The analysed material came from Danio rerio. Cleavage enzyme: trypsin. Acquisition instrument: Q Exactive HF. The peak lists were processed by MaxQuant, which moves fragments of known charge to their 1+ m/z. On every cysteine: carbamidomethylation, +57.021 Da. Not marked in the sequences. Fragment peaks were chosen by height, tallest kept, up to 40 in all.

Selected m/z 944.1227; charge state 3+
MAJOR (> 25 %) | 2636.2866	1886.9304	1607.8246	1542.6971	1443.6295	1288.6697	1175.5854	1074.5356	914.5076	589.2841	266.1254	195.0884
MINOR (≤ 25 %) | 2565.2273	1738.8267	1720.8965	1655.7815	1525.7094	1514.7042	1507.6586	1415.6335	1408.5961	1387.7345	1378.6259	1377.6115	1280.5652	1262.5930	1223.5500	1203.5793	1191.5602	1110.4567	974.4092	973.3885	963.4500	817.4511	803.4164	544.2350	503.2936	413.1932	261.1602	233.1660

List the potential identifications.
GHAFMWNEHLGYVLTCPSNLGTGLR
Confidence in the match: almost certain, 99%

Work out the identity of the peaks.
195.0884: b2
266.1254: b3
413.1932: b4
503.2936: y5
544.2350: b5
817.4511: y8
914.5076: y9
1074.5356: y10
1110.4567: b9
1175.5854: y11
1223.5500: b10
1280.5652: b11
1288.6697: y12
1387.7345: y13
1415.6335: a12
1443.6295: b12
1514.7042: a13
1542.6971: b13
1607.8246: y15
1655.7815: b14
1720.8965: y16
1738.8267: b15-H2O
2565.2273: y22
2636.2866: y23

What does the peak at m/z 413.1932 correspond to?
The signal at m/z 413.1932 corresponds to b4, namely the first 4 residues (GHAF), charge 1+.